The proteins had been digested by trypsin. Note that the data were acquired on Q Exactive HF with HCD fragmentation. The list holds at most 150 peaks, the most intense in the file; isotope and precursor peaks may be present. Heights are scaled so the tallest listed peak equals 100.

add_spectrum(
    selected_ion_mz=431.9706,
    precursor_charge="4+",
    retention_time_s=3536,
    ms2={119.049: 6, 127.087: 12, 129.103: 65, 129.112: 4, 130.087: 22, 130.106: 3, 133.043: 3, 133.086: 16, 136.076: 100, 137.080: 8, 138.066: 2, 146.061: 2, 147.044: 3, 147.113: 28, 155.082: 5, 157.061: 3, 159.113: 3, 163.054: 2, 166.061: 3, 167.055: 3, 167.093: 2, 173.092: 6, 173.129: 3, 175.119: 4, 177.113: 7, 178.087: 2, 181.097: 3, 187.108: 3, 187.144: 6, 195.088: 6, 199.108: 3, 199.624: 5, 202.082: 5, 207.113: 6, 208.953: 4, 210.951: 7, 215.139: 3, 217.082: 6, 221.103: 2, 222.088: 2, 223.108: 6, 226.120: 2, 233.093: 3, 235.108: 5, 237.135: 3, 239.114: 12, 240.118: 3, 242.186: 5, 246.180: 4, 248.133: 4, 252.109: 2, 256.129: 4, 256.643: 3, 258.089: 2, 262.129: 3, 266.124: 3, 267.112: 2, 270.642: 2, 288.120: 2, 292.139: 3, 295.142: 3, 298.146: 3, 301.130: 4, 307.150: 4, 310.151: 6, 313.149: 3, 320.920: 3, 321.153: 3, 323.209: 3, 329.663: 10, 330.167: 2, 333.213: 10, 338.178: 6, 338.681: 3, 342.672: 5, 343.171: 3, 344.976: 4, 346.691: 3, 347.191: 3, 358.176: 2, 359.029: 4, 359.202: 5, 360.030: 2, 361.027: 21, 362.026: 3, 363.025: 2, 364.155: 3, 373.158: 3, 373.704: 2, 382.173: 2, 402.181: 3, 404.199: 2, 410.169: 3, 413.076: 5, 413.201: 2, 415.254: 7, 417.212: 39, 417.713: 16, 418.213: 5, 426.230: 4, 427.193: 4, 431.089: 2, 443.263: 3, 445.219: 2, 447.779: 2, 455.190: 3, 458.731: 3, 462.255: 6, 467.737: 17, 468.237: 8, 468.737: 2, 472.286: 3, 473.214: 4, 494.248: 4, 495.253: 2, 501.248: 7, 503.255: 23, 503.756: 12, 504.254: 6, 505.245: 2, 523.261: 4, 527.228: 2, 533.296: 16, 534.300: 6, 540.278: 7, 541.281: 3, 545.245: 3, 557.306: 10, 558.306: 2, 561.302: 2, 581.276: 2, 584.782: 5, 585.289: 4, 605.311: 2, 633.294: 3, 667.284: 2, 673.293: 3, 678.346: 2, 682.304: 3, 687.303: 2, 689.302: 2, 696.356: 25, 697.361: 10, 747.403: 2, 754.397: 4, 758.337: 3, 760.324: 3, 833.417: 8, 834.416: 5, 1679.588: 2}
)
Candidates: {"LKSNNYATHYAESVK": "99%"}
Elemental formula: C76H117N21O25
Share of listed intensity explained: 62%
Cleavages seen: 12 of 14
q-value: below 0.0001
Measured neutral mass: 1723.853 Da
Peak labels: 129.103 -> y_1-H2O | 130.087 -> y_1-NH3 | 130.106 -> y_1-H2O 13C | 136.076 -> imm Y | 137.080 -> imm Y 13C | 147.113 -> y_1 | 155.082 -> AT-H2O internal | 159.113 -> SV-CO internal | 173.092 -> AT internal | 187.108 -> SV internal | 202.082 -> SN internal | 207.113 -> YA-CO internal | 217.082 -> ES internal | 221.103 -> TH-H2O internal | 235.108 -> YA internal | 239.114 -> TH internal | 240.118 -> TH internal 13C | 242.186 -> b_2 | 246.180 -> y_2 | 270.642 -> b_5-NH3(2+) | 288.120 -> AES internal | 292.139 -> ATH-H2O internal | 301.130 -> HY internal | 310.151 -> ATH internal | 333.213 -> y_3 | 402.181 -> THY internal | 417.212 -> y_7(2+) | 417.713 -> y_7(2+) 13C | 418.213 -> y_7(2+) 13C2 | 426.230 -> b_4-NH3 | 443.263 -> b_4 | 458.731 -> y_8-H2O(2+) | 462.255 -> y_4 | 467.737 -> y_8(2+) | 468.237 -> y_8(2+) 13C | 468.737 -> y_8(2+) 13C2 | 473.214 -> YATH internal | 494.248 -> y_9-H2O(2+) | 503.255 -> y_9(2+) | 503.756 -> y_9(2+) 13C | 504.254 -> y_9(2+) 13C2 | 533.296 -> y_5 | 534.300 -> y_5 13C | 540.278 -> b_5-NH3 | 541.281 -> b_5-NH3 13C | 557.306 -> b_5 | 558.306 -> b_5 13C | 584.782 -> y_10(2+) | 585.289 -> y_10(2+) 13C | 633.294 -> y_11-NH3(2+) | 678.346 -> y_6-H2O | 696.356 -> y_6 | 697.361 -> y_6 13C | 833.417 -> y_7 | 834.416 -> y_7 13C